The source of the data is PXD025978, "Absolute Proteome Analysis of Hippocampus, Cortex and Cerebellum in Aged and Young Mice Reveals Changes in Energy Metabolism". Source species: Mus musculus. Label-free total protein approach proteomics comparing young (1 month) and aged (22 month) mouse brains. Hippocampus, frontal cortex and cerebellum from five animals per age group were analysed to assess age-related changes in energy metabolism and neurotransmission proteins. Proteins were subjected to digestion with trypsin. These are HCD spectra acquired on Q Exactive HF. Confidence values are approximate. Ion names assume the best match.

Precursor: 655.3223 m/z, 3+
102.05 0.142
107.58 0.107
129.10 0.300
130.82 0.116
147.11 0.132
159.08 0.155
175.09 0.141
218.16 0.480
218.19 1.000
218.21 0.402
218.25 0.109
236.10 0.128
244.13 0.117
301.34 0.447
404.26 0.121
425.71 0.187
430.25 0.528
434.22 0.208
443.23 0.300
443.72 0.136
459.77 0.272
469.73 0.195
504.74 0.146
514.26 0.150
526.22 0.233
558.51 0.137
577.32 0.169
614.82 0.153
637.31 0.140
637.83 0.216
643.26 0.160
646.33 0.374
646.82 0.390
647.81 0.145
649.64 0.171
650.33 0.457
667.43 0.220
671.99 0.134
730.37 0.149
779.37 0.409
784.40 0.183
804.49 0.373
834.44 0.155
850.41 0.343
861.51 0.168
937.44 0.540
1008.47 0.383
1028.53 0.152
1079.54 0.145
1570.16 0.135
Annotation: y1 147.11, y3 404.26, y5 650.33, y6 779.37, y7 850.41, y7 2+ 425.71, y8 937.44, y9 1008.47, y9 2+ 504.74, b7 784.40, b8 2+ 443.23, b10 2+ 514.26, y1-H2O 129.10, b8-H2O 2+ 434.22, b9-H2O 2+ 469.73, p-NH3 3+ 649.64, int TAA 244.13, immonium E 102.05
Candidates:
#1 VSRNPTETAASAEDMTRK | 0.99
Molecular formula: C78H134N26O31S | Share of listed intensity explained: 37% | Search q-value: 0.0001 | Neutral mass: 1962.945 Da | Order not shown by the fragments: V1-E7, D14-M15, T16-R17